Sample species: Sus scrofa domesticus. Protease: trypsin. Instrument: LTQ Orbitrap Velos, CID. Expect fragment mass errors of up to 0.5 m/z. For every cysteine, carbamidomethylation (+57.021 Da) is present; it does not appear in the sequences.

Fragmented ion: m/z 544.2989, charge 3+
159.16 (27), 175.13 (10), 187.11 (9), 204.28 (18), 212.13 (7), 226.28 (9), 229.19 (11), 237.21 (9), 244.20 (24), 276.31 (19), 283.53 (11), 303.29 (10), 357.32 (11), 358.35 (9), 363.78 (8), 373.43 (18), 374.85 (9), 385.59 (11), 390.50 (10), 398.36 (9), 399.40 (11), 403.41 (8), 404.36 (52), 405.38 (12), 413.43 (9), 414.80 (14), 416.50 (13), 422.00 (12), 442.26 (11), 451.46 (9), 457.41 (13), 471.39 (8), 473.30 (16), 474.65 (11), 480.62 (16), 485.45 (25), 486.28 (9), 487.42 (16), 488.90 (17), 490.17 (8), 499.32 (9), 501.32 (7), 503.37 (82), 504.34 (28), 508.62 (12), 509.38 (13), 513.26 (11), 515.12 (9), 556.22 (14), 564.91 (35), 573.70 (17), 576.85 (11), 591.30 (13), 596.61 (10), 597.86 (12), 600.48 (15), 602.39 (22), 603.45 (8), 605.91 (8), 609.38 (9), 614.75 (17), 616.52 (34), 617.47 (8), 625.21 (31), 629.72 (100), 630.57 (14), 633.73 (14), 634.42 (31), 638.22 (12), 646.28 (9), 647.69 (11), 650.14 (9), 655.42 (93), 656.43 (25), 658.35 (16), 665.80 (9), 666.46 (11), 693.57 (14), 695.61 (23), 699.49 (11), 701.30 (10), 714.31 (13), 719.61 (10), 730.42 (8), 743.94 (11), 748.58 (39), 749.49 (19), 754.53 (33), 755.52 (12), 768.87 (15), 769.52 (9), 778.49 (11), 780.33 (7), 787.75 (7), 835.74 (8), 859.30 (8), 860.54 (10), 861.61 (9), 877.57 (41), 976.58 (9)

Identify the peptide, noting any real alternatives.
KDQIGLVENMVTVGK 99%

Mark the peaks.
204.28: y2 | 303.29: y3 | 404.36: y4 | 503.37: y5 | 634.42: y6 | 748.58: y7 | 374.85: y7^2 | 877.57: y8 | 976.58: y9 | 488.90: y9^2 | 244.20: b2 | 655.42: b6 | 754.53: b7 | 499.32: b9^2 | 564.91: b10^2 | 405.38: y4 isotope | 504.34: y5 isotope | 656.43: b6 isotope | 749.49: y7 isotope | 755.52: b7 isotope

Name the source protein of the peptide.
Adenosine 5'-monophosphoramidase HINT3 (HINT3, A0A8D0JUM2), residues 101 to 115.